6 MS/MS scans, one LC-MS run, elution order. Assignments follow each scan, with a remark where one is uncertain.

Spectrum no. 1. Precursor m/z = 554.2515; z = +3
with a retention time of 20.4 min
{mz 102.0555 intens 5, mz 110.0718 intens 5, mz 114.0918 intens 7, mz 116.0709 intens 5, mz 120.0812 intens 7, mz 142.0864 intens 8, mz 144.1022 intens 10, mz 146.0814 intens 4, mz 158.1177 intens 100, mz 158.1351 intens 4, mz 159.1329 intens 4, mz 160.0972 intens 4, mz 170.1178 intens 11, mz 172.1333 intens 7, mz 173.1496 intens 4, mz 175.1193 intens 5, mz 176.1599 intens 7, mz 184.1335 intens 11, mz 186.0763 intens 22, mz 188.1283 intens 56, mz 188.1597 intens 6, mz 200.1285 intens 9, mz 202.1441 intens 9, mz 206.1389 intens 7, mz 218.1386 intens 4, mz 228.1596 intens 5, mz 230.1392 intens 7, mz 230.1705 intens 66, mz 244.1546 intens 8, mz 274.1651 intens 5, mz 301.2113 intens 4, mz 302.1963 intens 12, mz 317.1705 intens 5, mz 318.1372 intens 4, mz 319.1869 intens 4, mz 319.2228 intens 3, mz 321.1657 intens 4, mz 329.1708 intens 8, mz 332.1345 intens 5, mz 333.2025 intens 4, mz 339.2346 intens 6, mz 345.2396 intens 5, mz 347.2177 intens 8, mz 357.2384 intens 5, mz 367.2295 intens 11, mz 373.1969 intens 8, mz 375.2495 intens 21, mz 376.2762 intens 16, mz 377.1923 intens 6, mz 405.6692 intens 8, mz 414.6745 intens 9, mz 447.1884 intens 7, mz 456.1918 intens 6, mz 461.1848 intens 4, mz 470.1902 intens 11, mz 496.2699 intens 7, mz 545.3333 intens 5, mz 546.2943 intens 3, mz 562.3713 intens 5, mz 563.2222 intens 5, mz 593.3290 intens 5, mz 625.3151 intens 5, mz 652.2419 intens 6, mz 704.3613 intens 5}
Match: [TMT6plex]-HEEFEEGC[Carbamidomethyl]K[TMT6plex] plus a calcium ion in place of two protons (+37.947 Da), site not determined
Certainty: about even
Alternative assignments: none found
Labelled peaks: y1 at 376.28, y3 at 593.33, b1 at 367.23, b2 at 496.27, b3 2+ at 332.13, b4 2+ at 405.67, b5 2+ at 470.19, b7 2+ at 563.22, y4-H2O at 704.36, b5-H2O 2+ at 461.18, a1 at 339.23, Imm-E at 102.06, Imm-H at 110.07, Imm-F at 120.08, whole tag at 230.17

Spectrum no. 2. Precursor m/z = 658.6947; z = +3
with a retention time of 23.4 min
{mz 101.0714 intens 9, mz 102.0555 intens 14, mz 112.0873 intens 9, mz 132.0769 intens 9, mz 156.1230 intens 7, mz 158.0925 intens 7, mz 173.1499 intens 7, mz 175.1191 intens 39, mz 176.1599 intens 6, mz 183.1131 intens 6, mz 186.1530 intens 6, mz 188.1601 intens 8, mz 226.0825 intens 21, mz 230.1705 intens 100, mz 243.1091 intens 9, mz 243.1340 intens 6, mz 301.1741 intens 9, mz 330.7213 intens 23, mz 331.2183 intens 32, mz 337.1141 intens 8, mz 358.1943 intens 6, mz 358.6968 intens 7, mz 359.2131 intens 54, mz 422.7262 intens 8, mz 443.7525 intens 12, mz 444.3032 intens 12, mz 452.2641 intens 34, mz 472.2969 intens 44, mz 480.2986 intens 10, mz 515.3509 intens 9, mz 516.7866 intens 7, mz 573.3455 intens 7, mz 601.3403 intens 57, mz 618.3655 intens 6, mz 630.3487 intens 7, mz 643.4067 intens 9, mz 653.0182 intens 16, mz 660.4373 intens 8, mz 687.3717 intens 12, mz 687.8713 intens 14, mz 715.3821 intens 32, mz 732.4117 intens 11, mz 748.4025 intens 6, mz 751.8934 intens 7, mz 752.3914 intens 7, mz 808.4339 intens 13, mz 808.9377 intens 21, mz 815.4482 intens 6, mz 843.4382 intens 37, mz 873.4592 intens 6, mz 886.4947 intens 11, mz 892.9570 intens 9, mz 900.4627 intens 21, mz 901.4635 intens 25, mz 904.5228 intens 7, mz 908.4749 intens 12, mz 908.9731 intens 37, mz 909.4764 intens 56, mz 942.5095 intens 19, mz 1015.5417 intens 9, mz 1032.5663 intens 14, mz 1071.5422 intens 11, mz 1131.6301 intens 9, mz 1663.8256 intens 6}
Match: none found

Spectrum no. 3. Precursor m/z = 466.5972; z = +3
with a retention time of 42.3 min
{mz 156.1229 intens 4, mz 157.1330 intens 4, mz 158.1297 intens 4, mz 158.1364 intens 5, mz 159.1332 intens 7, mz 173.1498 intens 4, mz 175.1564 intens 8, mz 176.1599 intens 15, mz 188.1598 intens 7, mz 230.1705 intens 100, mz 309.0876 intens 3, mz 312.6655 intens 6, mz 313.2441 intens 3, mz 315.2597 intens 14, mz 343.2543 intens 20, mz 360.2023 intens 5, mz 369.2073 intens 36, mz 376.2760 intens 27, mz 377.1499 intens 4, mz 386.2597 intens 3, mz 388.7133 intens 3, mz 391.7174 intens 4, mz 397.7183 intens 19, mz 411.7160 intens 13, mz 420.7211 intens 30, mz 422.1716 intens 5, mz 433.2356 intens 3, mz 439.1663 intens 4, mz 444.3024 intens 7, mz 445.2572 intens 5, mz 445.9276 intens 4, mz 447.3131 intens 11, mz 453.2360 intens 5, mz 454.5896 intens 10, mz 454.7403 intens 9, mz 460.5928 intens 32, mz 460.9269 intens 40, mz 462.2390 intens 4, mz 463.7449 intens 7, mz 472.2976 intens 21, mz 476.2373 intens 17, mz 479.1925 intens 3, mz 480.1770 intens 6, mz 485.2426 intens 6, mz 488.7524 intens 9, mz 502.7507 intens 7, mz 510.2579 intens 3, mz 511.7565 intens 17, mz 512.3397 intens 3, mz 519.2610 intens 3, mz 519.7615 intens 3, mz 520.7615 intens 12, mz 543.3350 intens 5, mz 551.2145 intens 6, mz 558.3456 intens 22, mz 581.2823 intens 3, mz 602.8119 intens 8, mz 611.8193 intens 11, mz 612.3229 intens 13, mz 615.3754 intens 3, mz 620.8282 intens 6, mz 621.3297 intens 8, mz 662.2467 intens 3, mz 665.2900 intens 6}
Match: [TMT6plex]-LEAALGEAK[TMT6plex], carrying a calcium ion in place of two protons (+37.947 Da) at an undetermined site
Certainty: highly likely
Alternative assignments: none found
From protein: Prelamin-A/C (Lmna, P48678); Position in protein: 172-180
Labelled peaks: y1 at 376.28, y2 at 447.31, y7 2+ at 463.74, b1 at 343.25, b2 at 472.30, b3 at 543.34, y7-H2O 2+ at 454.74, y8-H2O 2+ at 519.26, a1 at 315.26, a2 at 444.30, p-H2O 3+ at 460.59, whole tag at 230.17, p-H2O 3+ M+1 at 460.93, y8-H2O 2+ M+1 at 519.76

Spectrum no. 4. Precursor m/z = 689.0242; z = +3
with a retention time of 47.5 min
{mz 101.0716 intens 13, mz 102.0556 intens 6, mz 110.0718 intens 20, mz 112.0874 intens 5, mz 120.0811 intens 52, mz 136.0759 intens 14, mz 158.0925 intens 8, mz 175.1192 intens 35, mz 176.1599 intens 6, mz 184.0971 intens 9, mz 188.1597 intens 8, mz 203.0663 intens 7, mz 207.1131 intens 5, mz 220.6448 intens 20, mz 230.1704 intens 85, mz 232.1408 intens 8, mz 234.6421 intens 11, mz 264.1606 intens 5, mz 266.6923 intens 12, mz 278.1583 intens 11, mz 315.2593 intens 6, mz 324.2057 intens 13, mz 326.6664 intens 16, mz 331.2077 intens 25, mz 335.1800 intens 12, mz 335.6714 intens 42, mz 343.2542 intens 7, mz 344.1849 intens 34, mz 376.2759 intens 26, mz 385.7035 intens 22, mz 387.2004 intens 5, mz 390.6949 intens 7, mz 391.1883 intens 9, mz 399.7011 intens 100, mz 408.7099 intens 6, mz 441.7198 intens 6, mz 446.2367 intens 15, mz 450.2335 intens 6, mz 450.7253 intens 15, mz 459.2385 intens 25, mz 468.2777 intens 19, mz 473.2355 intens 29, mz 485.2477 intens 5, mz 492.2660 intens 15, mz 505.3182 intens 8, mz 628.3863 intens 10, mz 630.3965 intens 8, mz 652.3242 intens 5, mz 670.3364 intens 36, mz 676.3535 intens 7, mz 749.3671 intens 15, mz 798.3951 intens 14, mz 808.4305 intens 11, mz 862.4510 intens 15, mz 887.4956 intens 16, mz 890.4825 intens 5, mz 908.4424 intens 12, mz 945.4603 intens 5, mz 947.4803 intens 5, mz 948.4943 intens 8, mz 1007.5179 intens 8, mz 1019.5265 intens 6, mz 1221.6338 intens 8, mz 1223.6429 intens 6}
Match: [TMT6plex]-THSDQFLVSFK[Succinyl]DVGR
Certainty: highly likely
Alternative assignments: none found
Mods: a TMT 6/10/11-plex tag on the N-terminus and succinylation on K11; Calculated monoisotopic mass: 2064.0479 Da; From protein: ATP synthase F(1) complex subunit gamma, mitochondrial (Atp5f1c, Q91VR2); Position in protein: 144-158
Labelled peaks: y1 at 175.12, y2 at 232.14, y3 at 331.21, y4 at 446.24, y7 at 908.44, y8 at 1007.52, b2 at 468.28, b2 2+ at 234.64, b3 2+ at 278.16, b4 at 670.34, b4 2+ at 335.67, b5 at 798.40, b5 2+ at 399.70, b6 at 945.46, b6 2+ at 473.24, y1-NH3 at 158.09, b4-H2O at 652.32, b4-H2O 2+ at 326.67, b5-H2O 2+ at 390.69, b5-NH3 2+ at 391.19, internal SD at 203.07, Imm-Q at 101.07, Imm-H at 110.07, Imm-R-NH3 at 112.09, Imm-F at 120.08, whole tag at 230.17

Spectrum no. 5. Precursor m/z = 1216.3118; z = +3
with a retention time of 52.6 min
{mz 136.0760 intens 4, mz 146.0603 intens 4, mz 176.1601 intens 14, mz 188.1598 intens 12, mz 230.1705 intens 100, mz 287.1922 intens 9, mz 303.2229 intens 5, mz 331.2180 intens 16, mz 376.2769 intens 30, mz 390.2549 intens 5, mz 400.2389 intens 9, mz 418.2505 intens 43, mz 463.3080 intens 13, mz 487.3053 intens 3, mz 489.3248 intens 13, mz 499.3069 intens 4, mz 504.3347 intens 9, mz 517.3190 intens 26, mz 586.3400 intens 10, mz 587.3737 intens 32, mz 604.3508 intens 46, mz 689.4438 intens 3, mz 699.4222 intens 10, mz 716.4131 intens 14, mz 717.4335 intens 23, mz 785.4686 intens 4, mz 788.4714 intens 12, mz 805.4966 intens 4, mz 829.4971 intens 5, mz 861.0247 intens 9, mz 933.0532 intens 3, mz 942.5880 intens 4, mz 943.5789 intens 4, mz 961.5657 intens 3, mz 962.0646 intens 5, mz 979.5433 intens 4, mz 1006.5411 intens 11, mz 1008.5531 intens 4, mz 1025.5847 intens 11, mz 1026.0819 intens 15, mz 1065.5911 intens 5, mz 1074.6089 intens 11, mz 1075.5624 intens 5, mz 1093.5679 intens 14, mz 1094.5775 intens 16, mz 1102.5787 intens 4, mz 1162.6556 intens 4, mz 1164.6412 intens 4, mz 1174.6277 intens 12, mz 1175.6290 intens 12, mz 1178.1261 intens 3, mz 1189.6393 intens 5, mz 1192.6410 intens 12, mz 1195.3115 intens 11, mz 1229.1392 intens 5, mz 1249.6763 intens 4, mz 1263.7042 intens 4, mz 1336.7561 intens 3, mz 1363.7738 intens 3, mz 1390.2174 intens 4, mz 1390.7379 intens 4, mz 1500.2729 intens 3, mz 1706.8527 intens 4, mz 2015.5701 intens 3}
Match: [TMT6plex]-TSVSLAW[Dioxidation]SVPEDEGGSK[TMT6plex]VTGYLIEM[Oxidation]QK[TMT6plex]
Certainty: less likely
Alternative assignments: none found
Labelled peaks: y1 at 376.28, y2 at 504.33, b1 at 331.22, b2 at 418.25, b3 at 517.32, b4 at 604.35, b5 at 717.43, b6 at 788.47, b7 at 1006.54, b8 at 1093.57, b9 at 1192.64, y2-NH3 at 487.31, y3-CH4SO at 587.37, y4-CH4SO at 716.41, y5-CH4SO at 829.50, y6-CH4SO at 942.59, b2-H2O at 400.24, b3-H2O at 499.31, b4-H2O at 586.34, b5-H2O at 699.42, b8-H2O at 1075.56, b9-H2O at 1174.63, a1 at 303.22, a2 at 390.25, a3 at 489.32, a5 at 689.44, a9 at 1164.64, Imm-Y at 136.08, whole tag at 230.17, b8 M+1 at 1094.58, b9-H2O M+1 at 1175.63

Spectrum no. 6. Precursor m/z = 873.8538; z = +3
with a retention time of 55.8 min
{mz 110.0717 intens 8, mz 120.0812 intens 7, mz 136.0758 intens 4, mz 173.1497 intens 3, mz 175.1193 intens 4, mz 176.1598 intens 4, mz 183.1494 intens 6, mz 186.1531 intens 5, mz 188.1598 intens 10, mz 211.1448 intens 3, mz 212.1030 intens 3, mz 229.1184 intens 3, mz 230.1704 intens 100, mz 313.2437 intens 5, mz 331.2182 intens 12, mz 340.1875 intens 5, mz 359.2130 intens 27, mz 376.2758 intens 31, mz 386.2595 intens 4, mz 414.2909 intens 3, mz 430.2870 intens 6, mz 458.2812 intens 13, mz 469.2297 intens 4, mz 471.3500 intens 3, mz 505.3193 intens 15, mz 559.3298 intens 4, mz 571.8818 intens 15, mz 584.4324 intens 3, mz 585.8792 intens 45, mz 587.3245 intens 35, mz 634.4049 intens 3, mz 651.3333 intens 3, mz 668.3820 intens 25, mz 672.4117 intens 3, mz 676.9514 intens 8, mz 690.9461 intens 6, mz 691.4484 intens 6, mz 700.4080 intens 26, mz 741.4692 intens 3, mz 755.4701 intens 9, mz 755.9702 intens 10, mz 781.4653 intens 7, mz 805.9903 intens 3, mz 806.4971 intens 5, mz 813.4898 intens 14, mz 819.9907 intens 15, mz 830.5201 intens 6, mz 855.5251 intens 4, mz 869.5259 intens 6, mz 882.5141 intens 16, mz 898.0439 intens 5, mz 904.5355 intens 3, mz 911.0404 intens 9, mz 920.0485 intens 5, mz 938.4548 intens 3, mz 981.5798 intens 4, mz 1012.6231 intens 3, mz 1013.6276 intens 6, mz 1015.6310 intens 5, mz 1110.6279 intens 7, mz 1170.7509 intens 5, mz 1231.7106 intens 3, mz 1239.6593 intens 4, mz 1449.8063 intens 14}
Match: not identified

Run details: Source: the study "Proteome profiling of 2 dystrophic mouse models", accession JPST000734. The sample was taken from Mus musculus. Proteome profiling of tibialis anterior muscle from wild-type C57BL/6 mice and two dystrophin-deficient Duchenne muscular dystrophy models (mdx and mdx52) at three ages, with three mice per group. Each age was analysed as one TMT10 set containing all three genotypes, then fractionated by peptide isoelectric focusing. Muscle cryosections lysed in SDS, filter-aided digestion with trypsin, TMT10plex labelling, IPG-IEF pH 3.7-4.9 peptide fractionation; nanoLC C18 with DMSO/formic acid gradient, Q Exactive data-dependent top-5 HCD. Digest: trypsin. MS2 spectra: HCD, acquired on Q Exactive.